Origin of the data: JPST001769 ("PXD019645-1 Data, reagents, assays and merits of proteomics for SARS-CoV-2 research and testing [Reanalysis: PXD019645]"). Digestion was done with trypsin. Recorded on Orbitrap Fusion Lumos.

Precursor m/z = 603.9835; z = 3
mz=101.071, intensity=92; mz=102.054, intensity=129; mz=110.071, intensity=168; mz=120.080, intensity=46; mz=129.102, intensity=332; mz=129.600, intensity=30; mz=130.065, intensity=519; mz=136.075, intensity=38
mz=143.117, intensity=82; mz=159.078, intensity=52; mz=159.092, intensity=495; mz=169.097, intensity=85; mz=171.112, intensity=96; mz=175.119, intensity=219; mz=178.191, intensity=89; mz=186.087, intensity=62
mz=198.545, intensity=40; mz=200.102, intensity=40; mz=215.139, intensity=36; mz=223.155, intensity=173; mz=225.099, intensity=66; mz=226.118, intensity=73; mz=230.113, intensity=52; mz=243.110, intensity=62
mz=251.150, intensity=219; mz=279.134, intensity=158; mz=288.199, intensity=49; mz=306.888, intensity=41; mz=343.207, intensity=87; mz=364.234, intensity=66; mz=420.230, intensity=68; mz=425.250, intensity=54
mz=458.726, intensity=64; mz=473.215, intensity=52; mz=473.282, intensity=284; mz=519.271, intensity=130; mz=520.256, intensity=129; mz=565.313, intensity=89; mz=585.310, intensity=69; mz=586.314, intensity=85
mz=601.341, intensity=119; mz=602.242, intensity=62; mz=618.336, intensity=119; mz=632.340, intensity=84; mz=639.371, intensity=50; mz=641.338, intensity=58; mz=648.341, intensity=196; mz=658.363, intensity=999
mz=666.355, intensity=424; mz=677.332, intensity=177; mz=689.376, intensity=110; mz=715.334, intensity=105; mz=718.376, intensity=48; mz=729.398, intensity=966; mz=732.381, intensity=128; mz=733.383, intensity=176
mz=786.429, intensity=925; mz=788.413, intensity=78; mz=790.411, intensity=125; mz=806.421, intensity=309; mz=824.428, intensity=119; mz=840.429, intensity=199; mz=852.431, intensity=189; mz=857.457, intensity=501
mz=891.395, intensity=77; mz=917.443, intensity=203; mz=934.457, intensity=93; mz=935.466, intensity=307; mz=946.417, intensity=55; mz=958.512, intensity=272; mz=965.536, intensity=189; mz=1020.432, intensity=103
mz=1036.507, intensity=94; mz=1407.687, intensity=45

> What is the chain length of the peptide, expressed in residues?
17 residues in total.

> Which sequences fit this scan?
- HLLSGGTWTQAGQGQLR (confidence 99%)

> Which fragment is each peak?
175.119 y1, 288.199 y2, 473.282 y4, 601.341 y5, 658.363 y6, 729.398 y7, 857.457 y8, 958.512 y9, 251.150 b2, 364.234 b3, 565.313 b6, 666.355 b7, 852.431 b8, 641.338 y6-NH3, 840.429 y8-NH3, 648.341 b7-H2O, 935.466 b9-H2O, 223.155 a2, 186.087 internal GQ, 200.102 internal QA, 230.113 internal TQ, 243.110 internal GQG, 101.071 Imm-Q, 110.071 Imm-H, 159.092 Imm-W

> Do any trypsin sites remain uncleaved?
No missed sites.

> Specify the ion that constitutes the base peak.
The peak at m/z 658.363 belongs to y6, i.e. the last 6 residues (GQGQLR), charge 1+.